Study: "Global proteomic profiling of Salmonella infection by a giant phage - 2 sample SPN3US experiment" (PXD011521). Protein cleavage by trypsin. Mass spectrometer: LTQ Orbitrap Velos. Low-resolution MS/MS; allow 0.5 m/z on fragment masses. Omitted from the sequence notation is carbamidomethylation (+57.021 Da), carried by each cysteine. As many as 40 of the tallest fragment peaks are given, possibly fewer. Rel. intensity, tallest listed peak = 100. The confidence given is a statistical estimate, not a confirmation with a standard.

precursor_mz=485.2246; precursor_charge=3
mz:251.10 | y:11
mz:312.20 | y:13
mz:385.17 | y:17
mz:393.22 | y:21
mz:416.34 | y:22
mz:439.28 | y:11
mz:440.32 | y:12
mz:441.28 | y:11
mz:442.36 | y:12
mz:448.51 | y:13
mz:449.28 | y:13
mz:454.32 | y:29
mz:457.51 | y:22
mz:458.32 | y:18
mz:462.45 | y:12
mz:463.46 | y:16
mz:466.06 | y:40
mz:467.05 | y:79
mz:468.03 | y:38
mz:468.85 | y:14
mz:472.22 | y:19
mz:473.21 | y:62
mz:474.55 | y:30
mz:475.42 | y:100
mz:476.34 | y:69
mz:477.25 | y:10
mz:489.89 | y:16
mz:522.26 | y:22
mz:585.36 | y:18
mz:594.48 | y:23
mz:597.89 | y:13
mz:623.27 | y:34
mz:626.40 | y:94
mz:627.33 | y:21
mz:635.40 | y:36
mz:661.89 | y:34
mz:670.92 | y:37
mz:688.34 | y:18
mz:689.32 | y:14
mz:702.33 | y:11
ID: IAKEEMETEM[Oxidation]AR
P(correct): 99%
Calculated monoisotopic mass: 1452.6589 Da | Intensity explained: 25% | Bond coverage: 6 of 11 | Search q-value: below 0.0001 | Measured neutral mass: 1452.652 Da
Explained peaks: 393.22 -> y3, 416.34 -> b7++, 442.36 -> b4 or y7++, 467.05 -> b8++, 522.26 -> y4, 623.27 -> y5, 635.40 -> y10++, 670.92 -> y11++, 702.33 -> b6